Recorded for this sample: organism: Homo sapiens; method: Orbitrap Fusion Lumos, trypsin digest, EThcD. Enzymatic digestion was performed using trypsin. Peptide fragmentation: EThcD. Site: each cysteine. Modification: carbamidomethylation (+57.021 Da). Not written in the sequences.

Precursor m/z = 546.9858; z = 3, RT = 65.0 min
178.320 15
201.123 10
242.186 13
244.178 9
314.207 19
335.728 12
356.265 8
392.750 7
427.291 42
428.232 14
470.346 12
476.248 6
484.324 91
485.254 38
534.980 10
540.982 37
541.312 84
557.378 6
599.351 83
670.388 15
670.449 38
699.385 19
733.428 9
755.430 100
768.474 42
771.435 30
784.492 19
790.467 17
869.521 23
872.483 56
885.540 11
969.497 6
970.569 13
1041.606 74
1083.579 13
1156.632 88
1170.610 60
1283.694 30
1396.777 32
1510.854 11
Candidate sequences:
#1 LKPQDATTNPSLLLK	0.99
Chemical formula: C73H127N19O23; Error: +0.2 ppm; Share of listed intensity explained: 96%; Backbone bonds with an ion: 13 of 14; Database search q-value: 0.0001; Observed mass: 1637.936 Da
Assigned peaks:
670.449: y6
335.728: y6++
784.492: y7
392.750: y7++
885.540: y8
699.385: y13++
244.178: z2
470.346: z4
557.378: z5
768.474: z7
869.521: z8
970.569: z9
1041.606: z10
1156.632: z11
242.186: b2
428.232: b8++
969.497: b9
485.254: b9++
356.265: c3
484.324: c4
599.351: c5
670.388: c6
771.435: c7
872.483: c8
1083.579: c10
1170.610: c11
1283.694: c12
1396.777: c13
755.430: c14++
1510.854: z14+H
476.248: b9-H2O++
540.982: precursor-H2O+++
541.312: precursor-NH3+++
201.123: internal SL
314.207: internal SLL
427.291: internal SLLL